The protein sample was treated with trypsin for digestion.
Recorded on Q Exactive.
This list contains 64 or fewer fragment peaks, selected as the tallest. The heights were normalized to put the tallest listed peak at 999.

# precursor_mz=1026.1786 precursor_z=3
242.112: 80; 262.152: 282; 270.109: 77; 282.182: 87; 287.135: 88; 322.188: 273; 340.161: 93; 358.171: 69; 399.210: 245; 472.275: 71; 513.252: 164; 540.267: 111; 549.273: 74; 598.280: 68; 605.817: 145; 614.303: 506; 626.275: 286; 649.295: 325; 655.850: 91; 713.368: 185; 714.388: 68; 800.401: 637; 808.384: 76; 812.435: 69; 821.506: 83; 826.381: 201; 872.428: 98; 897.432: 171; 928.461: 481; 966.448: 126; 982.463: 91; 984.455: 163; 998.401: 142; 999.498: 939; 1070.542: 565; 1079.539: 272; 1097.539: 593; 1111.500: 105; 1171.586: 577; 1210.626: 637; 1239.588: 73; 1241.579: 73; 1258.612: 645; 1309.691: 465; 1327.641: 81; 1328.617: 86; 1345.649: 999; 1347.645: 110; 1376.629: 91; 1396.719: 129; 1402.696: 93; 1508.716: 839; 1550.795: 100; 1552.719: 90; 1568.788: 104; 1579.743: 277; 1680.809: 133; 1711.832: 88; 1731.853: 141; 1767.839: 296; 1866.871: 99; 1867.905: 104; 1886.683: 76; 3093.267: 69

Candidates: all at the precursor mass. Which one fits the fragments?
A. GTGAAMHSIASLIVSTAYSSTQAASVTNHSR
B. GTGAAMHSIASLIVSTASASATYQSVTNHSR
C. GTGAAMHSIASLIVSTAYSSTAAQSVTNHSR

C

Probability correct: 99%
Assignments: 1345.65 y13 | 999.50 y9 | 1508.72 y14 | 1258.61 y12 | 800.40 y7 | 1210.63 b13 | 1097.54 b12 | 1171.59 y11 | 1070.54 y10 | 614.30 y5 | 928.46 y8 | 1309.69 b14 | 1767.84 y17 | 626.28 b7 | 262.15 y2 | 1579.74 y15 | 1079.54 b12-H2O | 399.21 y3 | 826.38 b9 | 713.37 y6 | 897.43 b10 | 513.25 y4 | 984.46 b11 | 605.82 b13++ | 1731.85 b18 | 1680.81 y16 | 1396.72 b15 | 966.45 b11-H2O | 540.27 b12-H2O++ | 1568.79 b17 | 1550.80 b17-H2O | 1866.87 y18 | 340.16 b5-H2O | 982.46 y9-NH3 | 287.14 b4 | 1328.62 y13-NH3 | 1327.64 y13-H2O | 808.38 b9-H2O | 549.27 b12++ | 1241.58 y12-NH3 | 358.17 b5 | 598.28 a7